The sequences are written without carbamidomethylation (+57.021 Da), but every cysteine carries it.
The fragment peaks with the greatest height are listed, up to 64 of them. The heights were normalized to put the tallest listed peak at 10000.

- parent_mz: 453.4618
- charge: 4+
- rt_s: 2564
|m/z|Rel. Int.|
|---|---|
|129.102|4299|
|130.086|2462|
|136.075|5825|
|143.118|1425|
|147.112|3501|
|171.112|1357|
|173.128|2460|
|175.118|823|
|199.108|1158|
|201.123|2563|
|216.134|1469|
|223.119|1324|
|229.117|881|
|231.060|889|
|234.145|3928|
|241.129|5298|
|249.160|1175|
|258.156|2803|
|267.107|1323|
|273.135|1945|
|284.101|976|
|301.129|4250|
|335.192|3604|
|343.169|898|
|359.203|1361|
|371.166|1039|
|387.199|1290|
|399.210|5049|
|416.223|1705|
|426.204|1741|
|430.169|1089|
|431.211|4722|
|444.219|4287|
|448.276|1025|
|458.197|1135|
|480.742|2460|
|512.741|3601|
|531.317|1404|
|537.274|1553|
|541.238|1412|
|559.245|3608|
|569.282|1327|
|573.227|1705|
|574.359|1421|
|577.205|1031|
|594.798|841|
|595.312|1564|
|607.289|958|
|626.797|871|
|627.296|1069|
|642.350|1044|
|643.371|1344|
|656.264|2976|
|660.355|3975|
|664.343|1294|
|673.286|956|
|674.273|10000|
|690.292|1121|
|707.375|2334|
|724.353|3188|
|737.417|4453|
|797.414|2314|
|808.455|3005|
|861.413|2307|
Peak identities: 674.27 (b6); 136.08 (imm(Y)); 241.13 (b2-NH3); 399.21 (y7-CH4SO²⁺); 431.21 (y7²⁺); 129.10 (y1-H2O); 444.22 (b4); 301.13 (int YH); 660.36 (y6-CH4SO); 234.15 (y2); 559.25 (b5); 335.19 (y3); 512.74 (y8²⁺); 147.11 (y1); 724.35 (y6); 656.26 (b6-H2O); 258.16 (b2); 201.12 (int DL-CO); 130.09 (y1-NH3); 480.74 (y8-CH4SO²⁺); 797.41 (y7-CH4SO); 861.41 (y7); 273.14 (int YH-CO); 426.20 (b4-H2O); 416.22 (a4); 595.31 (y5); 216.13 (y2-H2O); 541.24 (b5-H2O); 359.20 (a3); 569.28 (y9²⁺); 267.11 (int HE); 387.20 (b3); 458.20 (int REGN[+0.9840]); 430.17 (int YHE); 627.30 (y10²⁺ isotope); 577.21 (int YHEM[+15.9949]); 448.28 (y4); 231.06 (int N[+0.9840]D); 229.12 (int DL); 626.80 (y10²⁺); 594.80 (y10-CH4SO²⁺)
Likeliest peptide: TREGN[+0.9840]DLYHEM[+15.9949]ITSK (near certain)
Calculated monoisotopic mass: 1809.8203 Da
Mass error: -1.2 ppm
Bonds covered: 13 of 14
Measured neutral mass: 1809.818 Da

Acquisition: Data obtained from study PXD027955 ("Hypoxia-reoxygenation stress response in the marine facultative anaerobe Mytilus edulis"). Organism of origin: Mytilus edulis. Recorded for this sample: material: digestive gland mitochondria; extract: phosphoprotein enrichment; treatment: normoxic control. Cleaved with trypsin. Acquired on Q Exactive.